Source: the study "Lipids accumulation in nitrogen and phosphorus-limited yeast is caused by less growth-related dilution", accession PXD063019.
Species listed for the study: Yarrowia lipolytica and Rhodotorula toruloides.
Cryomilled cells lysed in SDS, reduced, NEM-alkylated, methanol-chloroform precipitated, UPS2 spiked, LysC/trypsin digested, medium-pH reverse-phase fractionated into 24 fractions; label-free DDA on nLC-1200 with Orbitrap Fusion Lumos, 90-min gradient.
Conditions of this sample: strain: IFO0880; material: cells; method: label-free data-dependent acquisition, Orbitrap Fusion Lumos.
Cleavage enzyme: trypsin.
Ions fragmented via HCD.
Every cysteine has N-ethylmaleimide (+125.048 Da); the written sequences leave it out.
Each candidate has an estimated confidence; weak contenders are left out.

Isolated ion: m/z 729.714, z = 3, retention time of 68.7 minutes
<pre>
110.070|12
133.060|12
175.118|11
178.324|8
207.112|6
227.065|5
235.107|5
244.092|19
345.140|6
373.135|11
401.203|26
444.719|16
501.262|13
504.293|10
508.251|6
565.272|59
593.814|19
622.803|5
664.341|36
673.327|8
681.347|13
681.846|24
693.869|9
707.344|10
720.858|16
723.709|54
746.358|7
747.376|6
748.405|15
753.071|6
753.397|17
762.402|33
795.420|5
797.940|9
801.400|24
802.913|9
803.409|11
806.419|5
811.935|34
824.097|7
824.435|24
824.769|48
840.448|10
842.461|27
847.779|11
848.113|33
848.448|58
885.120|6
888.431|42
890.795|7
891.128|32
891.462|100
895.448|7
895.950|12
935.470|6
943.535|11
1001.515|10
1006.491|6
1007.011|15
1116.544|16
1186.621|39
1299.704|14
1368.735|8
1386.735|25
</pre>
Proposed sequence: SFLRPAGLTQDLSHVGFGER 99%
Intensity explained: 54%
Backbone bonds with an ion: 12 of 19
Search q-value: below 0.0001
Precursor neutral mass: 2186.120 Da
Interpreted peaks: 110.070 (immonium H), 175.118 (y1), 207.112 (a2), 235.107 (b2), 244.092 (int. QD), 345.140 (int. TQD), 401.203 (y7++), 444.719 (y8++), 501.262 (y9++), 504.293 (b4), 508.251 (y4), 565.272 (y5), 593.814 (b11++), 622.803 (y11++), 664.341 (y6), 673.327 (y12++), 693.869 (b13++), 720.858 (y13-H2O++), 723.709 (prec-H2O+++), 753.397 (b14-H2O++), 762.402 (b14++), 801.400 (y7), 811.935 (b15++), 840.448 (b16++), 888.431 (y8), 943.535 (b9), 1001.515 (y9), 1007.011 (b19++), 1116.544 (y10), 1186.621 (b11), 1299.704 (b12), 1368.735 (b13-H2O), 1386.735 (b13)